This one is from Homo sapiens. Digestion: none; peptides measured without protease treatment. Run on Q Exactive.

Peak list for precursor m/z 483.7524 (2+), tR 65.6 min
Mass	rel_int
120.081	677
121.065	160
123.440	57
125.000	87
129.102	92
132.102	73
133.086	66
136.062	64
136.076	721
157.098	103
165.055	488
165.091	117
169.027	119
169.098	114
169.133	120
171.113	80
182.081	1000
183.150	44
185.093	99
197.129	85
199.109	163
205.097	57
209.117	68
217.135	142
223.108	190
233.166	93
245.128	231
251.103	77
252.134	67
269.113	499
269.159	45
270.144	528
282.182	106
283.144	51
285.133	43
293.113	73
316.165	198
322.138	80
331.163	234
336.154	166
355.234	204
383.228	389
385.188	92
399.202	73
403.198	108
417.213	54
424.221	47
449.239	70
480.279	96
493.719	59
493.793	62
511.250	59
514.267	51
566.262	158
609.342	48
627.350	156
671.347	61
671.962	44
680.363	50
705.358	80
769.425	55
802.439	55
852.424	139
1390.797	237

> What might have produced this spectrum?
TPAIPFASY
ID confidence: confident, 99%
Close rivals: none in contention

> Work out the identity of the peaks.
120.08: imm. F, 136.08: imm. Y, 169.10: internal-PA, 171.11: a_2, 182.08: y_1, 199.11: b_2, 217.14: internal-PF-CO, 245.13: internal-PF, 251.10: y_2-H2O, 252.13: b_3-H2O, 269.11: y_2, 270.14: b_3, 282.18: internal-PAI, 316.17: internal-PFA, 322.14: y_3-H2O, 355.23: a_4, 383.23: b_4, 403.20: internal-PFAS, 480.28: b_5, 566.26: y_5-H2O, 609.34: b_6-H2O, 627.35: b_6